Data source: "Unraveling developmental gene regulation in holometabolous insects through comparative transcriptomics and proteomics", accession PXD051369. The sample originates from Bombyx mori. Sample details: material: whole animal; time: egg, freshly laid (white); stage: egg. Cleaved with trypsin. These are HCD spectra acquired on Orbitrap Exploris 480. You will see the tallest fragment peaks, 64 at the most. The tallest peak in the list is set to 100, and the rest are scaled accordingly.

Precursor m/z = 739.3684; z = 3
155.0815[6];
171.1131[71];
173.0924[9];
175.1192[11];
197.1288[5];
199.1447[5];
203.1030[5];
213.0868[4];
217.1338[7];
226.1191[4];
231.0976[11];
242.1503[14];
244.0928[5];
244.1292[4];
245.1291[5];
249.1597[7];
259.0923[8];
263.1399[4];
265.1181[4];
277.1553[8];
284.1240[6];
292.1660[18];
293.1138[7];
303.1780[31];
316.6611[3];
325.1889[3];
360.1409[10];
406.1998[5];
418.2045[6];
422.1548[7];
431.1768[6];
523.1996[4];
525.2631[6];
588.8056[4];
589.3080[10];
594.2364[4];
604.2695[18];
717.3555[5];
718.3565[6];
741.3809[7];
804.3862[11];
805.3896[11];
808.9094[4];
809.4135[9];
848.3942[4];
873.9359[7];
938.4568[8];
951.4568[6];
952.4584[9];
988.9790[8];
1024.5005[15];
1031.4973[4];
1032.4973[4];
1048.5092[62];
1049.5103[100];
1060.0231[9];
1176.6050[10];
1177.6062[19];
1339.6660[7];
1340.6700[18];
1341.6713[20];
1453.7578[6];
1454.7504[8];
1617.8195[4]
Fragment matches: 171.1131 b2, 175.1192 y1, 226.1191 int(AAT-18), 242.1503 b3, 244.0928 int(N(+0.98)GA), 244.1292 int(AAT), 303.1780 y3, 325.1889 b4-18, 360.1409 int(TEE), 406.1998 int(EYL), 418.2045 y4, 422.1548 int(EEY), 431.1768 int(ATEE), 588.8056 y11(2+), 604.2695 y6, 717.3555 y7, 804.3862 y8, 805.3896 y8 isotope, 951.4568 y9, 1048.5092 y10, 1176.6050 y11, 1339.6660 y12
Proposed peptides:
* VAATEEYLYKPFSIGEN(+0.98)GAR (prob. 99%)
Monoisotopic mass: 2215.0797 Da; Matched intensity: 43%; Cleavages seen: 12 of 19; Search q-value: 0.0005; Observed mass: 2215.083 Da